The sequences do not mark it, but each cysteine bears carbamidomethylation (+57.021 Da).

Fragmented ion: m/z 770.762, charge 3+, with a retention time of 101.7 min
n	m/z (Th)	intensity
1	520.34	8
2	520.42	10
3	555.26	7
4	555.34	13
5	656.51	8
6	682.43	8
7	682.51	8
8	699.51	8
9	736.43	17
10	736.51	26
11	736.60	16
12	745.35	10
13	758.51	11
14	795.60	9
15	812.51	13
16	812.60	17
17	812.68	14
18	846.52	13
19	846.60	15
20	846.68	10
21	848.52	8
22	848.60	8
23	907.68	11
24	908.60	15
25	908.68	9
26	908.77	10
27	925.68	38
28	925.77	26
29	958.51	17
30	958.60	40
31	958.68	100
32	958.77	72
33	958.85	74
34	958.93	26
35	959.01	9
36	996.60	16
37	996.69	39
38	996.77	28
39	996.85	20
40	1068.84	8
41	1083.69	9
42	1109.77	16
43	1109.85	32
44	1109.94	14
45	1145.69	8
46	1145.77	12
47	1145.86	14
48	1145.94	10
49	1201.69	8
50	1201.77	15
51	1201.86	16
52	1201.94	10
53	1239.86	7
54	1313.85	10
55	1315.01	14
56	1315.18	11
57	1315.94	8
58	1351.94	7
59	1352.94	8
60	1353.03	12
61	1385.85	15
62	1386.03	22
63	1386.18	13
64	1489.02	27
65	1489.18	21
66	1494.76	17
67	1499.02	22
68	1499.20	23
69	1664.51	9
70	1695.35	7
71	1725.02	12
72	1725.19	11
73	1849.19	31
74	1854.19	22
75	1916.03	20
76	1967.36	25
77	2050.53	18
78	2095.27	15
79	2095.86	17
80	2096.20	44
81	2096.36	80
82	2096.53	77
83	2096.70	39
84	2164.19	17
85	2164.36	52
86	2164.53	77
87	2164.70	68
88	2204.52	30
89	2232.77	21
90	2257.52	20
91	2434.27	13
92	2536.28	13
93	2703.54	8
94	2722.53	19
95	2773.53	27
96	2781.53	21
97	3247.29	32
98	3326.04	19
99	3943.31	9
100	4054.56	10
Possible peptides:
  TIQNLEIIAIDQPNNIM(ox)LIK - 0.90
Monoisotopic mass: 2309.2665 Da | Explained intensity: 27% | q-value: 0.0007 | From protein: Large ribosomal subunit protein uL3 (rplC, Q6MSM6) | Location: 167-186 | Neutral mass: 2309.264 Da | Order not shown by the fragments: T1-I2, Q3-N4, L5-E6, D11-Q12, P13-I16, M17-I19
Peaks accounted for:
520.42 → y4
958.68 → y8
1201.86 → y10 +DQ
1315.01 → y11 +I
1386.03 → y12 +A
1499.20 → y13 +I
1854.19 → y16 +LEI
2096.36 → y18 +QN
699.51 → b6
812.60 → b7 +I
925.68 → b8 +I
996.69 → b9 +A
1109.85 → b10 +I
555.34 → b10 2+
1353.03 → b12 +DQ
2164.53 → b19
1068.84 → y9-H2O
682.51 → b6-NH3
795.60 → b7-NH3
907.68 → b8-H2O
908.60 → b8-NH3

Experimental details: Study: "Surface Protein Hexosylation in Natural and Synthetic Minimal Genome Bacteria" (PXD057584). Species listed for the study: Mycoplasmoides genitalium G37 and Mycoplasma mycoides subsp. capri str. GM12. Sample conditions: strain: JCVI-Syn3A; material: membrane-enriched cell fraction; genotype: synthetic minimal genome; medium: SP4 medium with 3 mg/mL maltose; time: stationary phase; extract: trypsin/Lys-C digest, C18 cleanup. Proteins were cut into peptides with trypsin. The data come from LTQ Orbitrap Velos Pro. Low-resolution MS/MS; allow 0.5 m/z on fragment masses.